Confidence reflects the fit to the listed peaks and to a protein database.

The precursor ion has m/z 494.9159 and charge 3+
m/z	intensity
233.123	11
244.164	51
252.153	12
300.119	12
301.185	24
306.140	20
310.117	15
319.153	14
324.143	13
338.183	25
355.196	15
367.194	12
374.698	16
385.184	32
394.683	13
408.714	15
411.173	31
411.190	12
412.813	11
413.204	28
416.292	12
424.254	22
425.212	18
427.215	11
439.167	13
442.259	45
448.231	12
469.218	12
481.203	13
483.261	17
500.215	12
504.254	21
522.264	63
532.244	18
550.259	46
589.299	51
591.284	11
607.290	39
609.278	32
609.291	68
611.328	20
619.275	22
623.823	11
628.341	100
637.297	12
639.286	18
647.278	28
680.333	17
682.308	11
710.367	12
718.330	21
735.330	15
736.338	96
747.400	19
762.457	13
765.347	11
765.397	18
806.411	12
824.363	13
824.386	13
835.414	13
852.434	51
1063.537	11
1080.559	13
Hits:
1) FASPDLSHWPTPK: confident, 99%
Modifications: none
Chemical formula: C70H99N17O19
Mass error: -3.0 ppm
Explained intensity: 52%
Bonds covered: 8 of 12
Stretches of unproven order: F1-S3, P10-T11, P12-K13
Labelled peaks: y2 244.164, y4 442.259, y5 628.341, y6 765.397, y7 852.434, y8++ 483.261, y9 1080.559, y10++ 589.299, b3 306.140, b7 718.330, y4-H2O 424.254, y5-NH3 611.328, y6-H2O 747.400, y6-NH3++ 374.698, y7-NH3 835.414, y9-NH3 1063.537, y11-H2O++ 623.823, b4-H2O 385.184, b5-H2O 500.215, internal SPD 300.119, internal LSH 338.183, internal SHW 411.173, internal SPDL 413.204, internal PDLSH 550.259, internal PDLSHW 736.338

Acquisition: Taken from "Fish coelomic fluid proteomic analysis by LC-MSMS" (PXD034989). The peptides come from proteins digested with trypsin. Acquisition was done on timsTOF Pro.